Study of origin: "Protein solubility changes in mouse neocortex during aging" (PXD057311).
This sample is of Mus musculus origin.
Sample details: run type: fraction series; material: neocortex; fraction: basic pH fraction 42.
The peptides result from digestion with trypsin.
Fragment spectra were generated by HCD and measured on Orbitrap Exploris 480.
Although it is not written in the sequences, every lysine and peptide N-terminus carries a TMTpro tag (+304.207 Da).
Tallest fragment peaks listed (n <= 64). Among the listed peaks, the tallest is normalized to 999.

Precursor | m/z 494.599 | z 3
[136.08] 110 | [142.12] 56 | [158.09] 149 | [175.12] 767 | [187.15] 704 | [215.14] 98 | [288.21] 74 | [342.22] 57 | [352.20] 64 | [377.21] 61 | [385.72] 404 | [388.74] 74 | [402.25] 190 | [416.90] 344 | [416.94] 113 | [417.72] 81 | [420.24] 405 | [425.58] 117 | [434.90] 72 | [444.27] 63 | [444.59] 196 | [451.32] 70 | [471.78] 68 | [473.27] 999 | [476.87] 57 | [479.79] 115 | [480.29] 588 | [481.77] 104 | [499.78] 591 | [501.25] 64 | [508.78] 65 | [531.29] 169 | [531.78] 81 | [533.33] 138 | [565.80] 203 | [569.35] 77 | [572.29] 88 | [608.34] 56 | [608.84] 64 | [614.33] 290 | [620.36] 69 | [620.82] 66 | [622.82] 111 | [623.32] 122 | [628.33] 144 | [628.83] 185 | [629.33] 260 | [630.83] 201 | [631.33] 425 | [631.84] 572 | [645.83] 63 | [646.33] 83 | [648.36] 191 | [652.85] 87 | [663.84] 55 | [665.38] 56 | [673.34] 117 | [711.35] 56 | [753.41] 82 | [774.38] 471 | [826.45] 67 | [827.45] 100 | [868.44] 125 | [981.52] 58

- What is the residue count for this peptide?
  9 residues in total.

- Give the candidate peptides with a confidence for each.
  #1 DLDRM(+15.99)ENIR (prob. 99%)

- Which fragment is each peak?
  158.09 = y1-NH3; 175.12 = y1; 288.21 = y2; 385.72 = y6-CH4SO 2+; 402.25 = y3; 417.72 = y6 2+; 420.24 = b1; 473.27 = parent-CH4SO 3+; 499.78 = y8-CH4SO 2+; 531.29 = y4; 531.78 = y8 2+; 533.33 = b2; 614.33 = y5-CH4SO; 620.36 = a3; 648.36 = b3

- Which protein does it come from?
  Acylamino-acid-releasing enzyme (Apeh, Q8R146), residues 54 to 62.

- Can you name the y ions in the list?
  y1, y2, y3, y4, y6 and y8.

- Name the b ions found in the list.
  b1, b2 and b3.

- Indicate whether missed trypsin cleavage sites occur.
  It contains 1, located after R4.